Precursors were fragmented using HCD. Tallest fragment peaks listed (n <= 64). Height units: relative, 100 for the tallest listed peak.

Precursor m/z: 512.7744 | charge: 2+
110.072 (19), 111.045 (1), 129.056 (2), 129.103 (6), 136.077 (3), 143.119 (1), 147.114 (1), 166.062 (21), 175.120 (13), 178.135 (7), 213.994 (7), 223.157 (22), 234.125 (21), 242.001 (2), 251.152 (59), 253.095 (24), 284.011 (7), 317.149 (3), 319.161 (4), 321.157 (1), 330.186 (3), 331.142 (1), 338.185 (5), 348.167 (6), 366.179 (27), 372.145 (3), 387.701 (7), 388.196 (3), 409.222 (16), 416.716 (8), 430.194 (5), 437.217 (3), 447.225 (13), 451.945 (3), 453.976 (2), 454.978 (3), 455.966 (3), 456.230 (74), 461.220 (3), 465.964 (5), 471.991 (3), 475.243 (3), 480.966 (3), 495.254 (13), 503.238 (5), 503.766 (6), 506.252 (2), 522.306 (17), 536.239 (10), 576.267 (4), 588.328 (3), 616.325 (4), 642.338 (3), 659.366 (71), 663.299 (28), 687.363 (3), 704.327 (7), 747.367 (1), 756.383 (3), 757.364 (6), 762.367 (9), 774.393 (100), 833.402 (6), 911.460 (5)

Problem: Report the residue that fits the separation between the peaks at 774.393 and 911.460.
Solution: Observed 137.067, residue mass 137.059, matched to histidine (H).

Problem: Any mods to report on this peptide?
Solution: No modifications to list.

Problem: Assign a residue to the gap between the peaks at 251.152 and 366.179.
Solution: The distance between the peaks is 115.027, which fits the residue mass of aspartate (D), 115.027.

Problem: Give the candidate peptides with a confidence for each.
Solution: LHDHIAYR
Assignment confidence: 0.99
Runners-up: -

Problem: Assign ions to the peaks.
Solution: 175.120 is y1, 338.185 is y2, 409.222 is y3, 522.306 is y4, 659.366 is y5, 330.186 is y5^2+, 774.393 is y6, 387.701 is y6^2+, 911.460 is y7, 456.230 is y7^2+, 251.152 is b2, 366.179 is b3, 503.238 is b4, 616.325 is b5, 687.363 is b6, 321.157 is y2-NH3, 642.338 is y5-NH3, 756.383 is y6-H2O, 757.364 is y6-NH3, 447.225 is y7-H2O^2+, 348.167 is b3-H2O, 223.157 is a2, 475.243 is a4, 588.328 is a5, 503.766 is parent-H2O^2+, 253.095 is HD internal, 437.217 is DHIA internal, 110.072 is imm. H, 136.077 is imm. Y

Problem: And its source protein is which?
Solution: Dual specificity tyrosine-phosphorylation-regulated kinase 4 (DYRK4, Q9NR20), residues 96 to 103.

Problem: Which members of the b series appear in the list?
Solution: b2, b3, b4, b5 and b6.

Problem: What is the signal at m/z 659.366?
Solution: The signal at m/z 659.366 is annotated y5: the last 5 residues (HIAYR), charge 1+.

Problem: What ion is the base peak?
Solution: m/z 774.393 corresponds to y6, i.e. the last 6 residues (DHIAYR), charge 1+.